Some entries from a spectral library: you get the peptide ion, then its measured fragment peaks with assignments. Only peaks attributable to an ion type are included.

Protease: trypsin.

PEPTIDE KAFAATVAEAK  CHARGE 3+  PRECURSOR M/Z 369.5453
102.055[58] (imm E)|120.081[99] (imm F)|129.102[346] (y1-18)|130.085[126] (y1-17)|147.113[247] (y1)|171.114[72] (internal-VA)|209.619[26] (y4^2)|218.149[609] (y2)|290.151[81] (internal-AFA)|329.182[208] (y3-18)
336.193[24] (b7-18^2)|347.197[147] (y3)|361.186[32] (internal-AFAA)|401.217[70] (b4-17)|418.233[999] (y4)|461.287[56] (a5)|472.259[39] (b5-17)|489.283[321] (b5)|517.299[341] (y5)|562.339[41] (a6)
572.320[274] (b6-18)|590.329[179] (b6)|618.345[127] (y6)
Conf.: confident, 99%

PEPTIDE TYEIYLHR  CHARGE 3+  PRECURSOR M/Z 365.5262
110.070[482] (imm H)|136.075[999] (imm Y)|237.123[416] (a2)|312.179[179] (y2)|351.209[106] (y5^2)|425.264[200] (y3)|588.326[484] (y4)|701.406[195] (y5)
Conf.: probable, 95%